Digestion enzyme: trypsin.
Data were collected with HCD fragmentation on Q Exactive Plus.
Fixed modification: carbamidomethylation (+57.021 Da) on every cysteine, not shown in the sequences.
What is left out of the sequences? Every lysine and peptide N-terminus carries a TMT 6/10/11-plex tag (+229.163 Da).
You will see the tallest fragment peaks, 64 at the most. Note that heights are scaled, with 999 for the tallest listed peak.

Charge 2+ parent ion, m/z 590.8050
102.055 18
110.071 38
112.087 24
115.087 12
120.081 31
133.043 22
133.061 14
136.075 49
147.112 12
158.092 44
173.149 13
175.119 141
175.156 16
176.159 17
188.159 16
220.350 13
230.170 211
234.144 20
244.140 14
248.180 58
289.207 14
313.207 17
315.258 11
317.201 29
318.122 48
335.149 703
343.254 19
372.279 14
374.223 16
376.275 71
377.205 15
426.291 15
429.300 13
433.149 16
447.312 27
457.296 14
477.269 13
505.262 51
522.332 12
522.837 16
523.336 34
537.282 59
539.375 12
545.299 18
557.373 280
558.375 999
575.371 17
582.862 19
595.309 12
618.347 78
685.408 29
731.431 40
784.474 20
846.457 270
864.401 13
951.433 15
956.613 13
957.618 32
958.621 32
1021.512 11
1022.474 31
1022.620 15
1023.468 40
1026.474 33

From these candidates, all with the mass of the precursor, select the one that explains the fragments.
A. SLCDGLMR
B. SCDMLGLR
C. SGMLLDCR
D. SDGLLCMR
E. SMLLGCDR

Choice C, SGMLLDCR. The counts of b and y ions that match are 3 for A, 3 for B, 9 for C, 3 for D and 4 for E.

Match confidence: secure
Explained peaks: 175.119 y1, 335.149 y2, 864.401 y7, 317.201 b1, 374.223 b2, 505.262 b3, 618.347 b4, 731.431 b5, 846.457 b6, 158.092 y1-NH3, 318.122 y2-NH3, 433.149 y3-NH3, 289.207 a1, 477.269 a3, 112.087 immonium R-NH3, 133.043 immonium C(cam), 230.170 tag ion